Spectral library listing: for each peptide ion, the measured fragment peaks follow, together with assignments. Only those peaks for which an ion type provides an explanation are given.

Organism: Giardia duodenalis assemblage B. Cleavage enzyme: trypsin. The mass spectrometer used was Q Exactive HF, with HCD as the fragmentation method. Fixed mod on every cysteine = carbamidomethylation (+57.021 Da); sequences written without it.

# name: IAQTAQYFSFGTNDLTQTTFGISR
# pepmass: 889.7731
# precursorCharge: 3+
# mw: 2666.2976
(185.129,13) b2+; (200.103,14) int AQ; (207.113,5) int FS-CO; (212.103,10) int QT-H2O; (230.077,5) int ND; (230.113,19) int QT;
(235.108,7) int FS; (245.125,5) y2-NH3+; (262.151,59) y2+; (283.141,12) int AQT-H2O; (292.128,8) int QY; (301.152,18) int AQT;
(313.187,17) b3+; (363.168,5) int AQY; (372.188,5) int AQTA; (375.237,11) y3+; (388.144,13) int GTND; (396.225,7) b4-H2O+;
(414.237,9) b4+; (432.257,46) y4+; (446.238,5) y8-H2O++; (464.215,7) int TAQY; (467.260,9) b5-H2O+; (485.272,14) b5+;
(579.328,36) y5+; (595.318,6) b6-H2O+; (613.333,11) b6+; (680.374,44) y6+; (758.383,6) b7-H2O+; (759.370,6) b7-NH3+;
(776.391,12) b7+; (781.421,72) y7+; (891.471,9) y8-H2O+; (892.456,13) y8-NH3+; (905.447,5) b8-H2O+; (909.479,60) y8+;
(923.466,8) b8+; (1010.526,100) y9+; (1123.611,23) y10+; (1140.533,5) b10-NH3+; (1238.633,17) y11+; (1352.684,12) y12+;
(1492.725,7) y14-H2O+; (1510.744,13) y14+
END
P(correct): 99%

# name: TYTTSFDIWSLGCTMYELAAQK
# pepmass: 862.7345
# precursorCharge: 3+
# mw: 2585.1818
(200.103,6) int AQ; (201.124,20) int SL; (229.118,8) int DI; (237.123,100) a2+; (257.161,9) y2-H2O+; (258.145,21) y2-NH3+;
(265.118,38) b2+; (275.171,17) y2+; (293.113,10) int YE; (346.209,44) y3+; (348.156,6) b3-H2O+; (350.134,13) int SFD;
(366.167,10) b3+; (417.245,44) y4+; (449.199,8) b4-H2O+; (451.183,11) int TSFD; (530.332,29) y5+; (536.238,6) b5-H2O+;
(659.378,25) y6+; (798.330,8) b7-H2O+; (816.339,14) b7+; (822.434,55) y7+; (911.420,17) b8-H2O+; (929.418,8) b8+;
(953.476,30) y8+; (1054.526,24) y9+; (1184.519,7) b10-H2O+; (1214.558,18) y10+; (1271.575,47) y11+; (1384.671,13) y12+;
(1471.698,14) y13+
END
P(correct): 99%

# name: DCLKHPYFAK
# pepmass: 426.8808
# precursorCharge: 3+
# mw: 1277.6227
(110.072,68) H immonium; (120.081,28) F immonium; (129.102,100) y1-H2O+; (130.086,46) y1-NH3+; (133.044,9) C(cam) immonium; (136.076,40) Y immonium;
(147.113,64) y1+; (201.125,17) y2-NH3+; (218.150,13) y2+; (276.065,31) b2+; (313.170,56) y5++; (365.219,16) y3+;
(388.541,16) y9+++; (408.194,12) int PYF; (502.290,12) y8++; (528.286,20) y4+; (625.334,31) y5+; (636.288,30) b5-H2O+
END
P(correct): 99%